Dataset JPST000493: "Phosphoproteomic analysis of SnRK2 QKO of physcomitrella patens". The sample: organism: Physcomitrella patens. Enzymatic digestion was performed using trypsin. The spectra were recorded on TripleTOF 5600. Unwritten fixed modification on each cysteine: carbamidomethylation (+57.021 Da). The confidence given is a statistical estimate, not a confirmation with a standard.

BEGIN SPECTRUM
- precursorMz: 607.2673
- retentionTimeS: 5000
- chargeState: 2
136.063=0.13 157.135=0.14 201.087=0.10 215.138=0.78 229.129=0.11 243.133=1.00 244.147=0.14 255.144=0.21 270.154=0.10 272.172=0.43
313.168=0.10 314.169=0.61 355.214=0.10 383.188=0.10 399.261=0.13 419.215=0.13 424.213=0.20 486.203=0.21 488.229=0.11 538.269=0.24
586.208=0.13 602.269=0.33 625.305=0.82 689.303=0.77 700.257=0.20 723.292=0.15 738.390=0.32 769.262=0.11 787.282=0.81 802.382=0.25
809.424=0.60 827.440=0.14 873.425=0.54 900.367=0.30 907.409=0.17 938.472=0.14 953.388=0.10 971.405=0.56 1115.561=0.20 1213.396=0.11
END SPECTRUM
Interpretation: LEALSNS[+79.9663]M[+15.9949]PR
Certainty: 99%
Other candidates: nothing close
Chemical formula: C46H81N14O20PS
Theoretical neutral mass: 1212.5210 Da
Mass error: -0.8 ppm
Bond coverage: 7 of 9
Precursor neutral mass: 1212.520 Da
Order taken from the database: L1-E2, P9-R10
Explained peaks: 243.13: b2, 787.28: y6, 215.14: a2, 689.30: y6-H3PO4, 314.17: b3, 971.41: y8, 873.43: y8-H3PO4, 272.17: y2, 602.27: y5-H3PO4, 900.37: y7, 802.38: y7-H3PO4, 255.14: y2-NH3, 486.20: y8^2, 700.26: y5, 907.41: y8-CH4SO, 419.22: y3, 586.21: y4, 769.26: y6-H2O, 488.23: y4-H3PO4, 953.39: y8-H2O, 201.09: internal-EA